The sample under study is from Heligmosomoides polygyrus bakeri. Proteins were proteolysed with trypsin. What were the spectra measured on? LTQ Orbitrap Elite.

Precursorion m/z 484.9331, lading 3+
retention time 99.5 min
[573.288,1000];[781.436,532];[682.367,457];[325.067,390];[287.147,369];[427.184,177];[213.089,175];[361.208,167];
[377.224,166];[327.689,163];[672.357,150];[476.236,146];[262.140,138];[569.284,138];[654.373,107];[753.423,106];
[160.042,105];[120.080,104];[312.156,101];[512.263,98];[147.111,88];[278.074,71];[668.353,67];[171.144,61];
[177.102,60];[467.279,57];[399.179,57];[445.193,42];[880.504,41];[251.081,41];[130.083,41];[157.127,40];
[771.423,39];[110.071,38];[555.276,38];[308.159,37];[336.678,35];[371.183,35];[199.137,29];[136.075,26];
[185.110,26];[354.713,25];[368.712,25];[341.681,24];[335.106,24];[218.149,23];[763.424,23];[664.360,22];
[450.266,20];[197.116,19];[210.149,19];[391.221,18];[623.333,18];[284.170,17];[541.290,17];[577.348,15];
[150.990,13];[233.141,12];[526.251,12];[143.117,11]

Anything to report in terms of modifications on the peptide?
Negative.

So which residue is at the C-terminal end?
It is lysine (K).

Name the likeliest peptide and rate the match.
GFGHIGIVVPDVDK
Reliability: 99%

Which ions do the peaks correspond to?
y5 = 573.29, b8 = 781.44, b7 = 682.37, y5^2+ = 287.15, internal PDVD = 427.18, internal PD = 213.09, y3 = 361.21, y6 = 672.36, y4 = 476.24, y2 = 262.14, b6 = 569.28, a7 = 654.37, immonium F = 120.08, internal VPD = 312.16, b5 = 512.26, y1 = 147.11, a2 = 177.10, b4 = 399.18, b9 = 880.50, y7 = 771.42, immonium H = 110.07, y5-H2O = 555.28, y6^2+ = 336.68, a4 = 371.18, b8-H2O = 763.42, b7-H2O = 664.36, b8^2+ = 391.22, a6 = 541.29